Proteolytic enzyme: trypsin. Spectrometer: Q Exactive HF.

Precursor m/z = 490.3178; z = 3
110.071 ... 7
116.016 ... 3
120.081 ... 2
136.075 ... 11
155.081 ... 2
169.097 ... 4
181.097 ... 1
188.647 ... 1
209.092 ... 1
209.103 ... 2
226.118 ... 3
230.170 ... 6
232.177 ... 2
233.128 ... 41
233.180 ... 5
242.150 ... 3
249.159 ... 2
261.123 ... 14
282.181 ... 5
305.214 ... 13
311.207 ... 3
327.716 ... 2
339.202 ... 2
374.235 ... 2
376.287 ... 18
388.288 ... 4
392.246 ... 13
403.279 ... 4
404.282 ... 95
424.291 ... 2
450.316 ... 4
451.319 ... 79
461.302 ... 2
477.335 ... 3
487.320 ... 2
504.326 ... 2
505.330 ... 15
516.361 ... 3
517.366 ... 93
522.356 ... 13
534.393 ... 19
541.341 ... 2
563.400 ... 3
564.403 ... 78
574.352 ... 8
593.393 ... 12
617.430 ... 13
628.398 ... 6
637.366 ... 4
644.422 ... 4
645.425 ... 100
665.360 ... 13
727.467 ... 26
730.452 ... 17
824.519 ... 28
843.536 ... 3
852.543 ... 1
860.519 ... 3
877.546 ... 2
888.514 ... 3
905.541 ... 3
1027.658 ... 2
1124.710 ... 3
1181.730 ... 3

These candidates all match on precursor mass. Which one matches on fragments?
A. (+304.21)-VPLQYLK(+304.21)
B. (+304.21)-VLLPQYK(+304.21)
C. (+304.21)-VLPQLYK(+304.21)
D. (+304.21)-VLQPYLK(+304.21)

(D)

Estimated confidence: confident, 99%
Fragment matches: 136.075: immonium Y; 226.118: QP internal; 233.128: PY-CO internal; 242.150: LQ internal; 261.123: PY internal; 305.214: cleaved tag; 339.202: LQP internal; 376.287: a1; 404.282: b1; 451.319: y1; 517.366: b2; 564.403: y2; 617.430: a3; 628.398: b3-NH3; 645.425: b3; 727.467: y3; 824.519: y4; 877.546: a5; 888.514: b5-NH3; 905.541: b5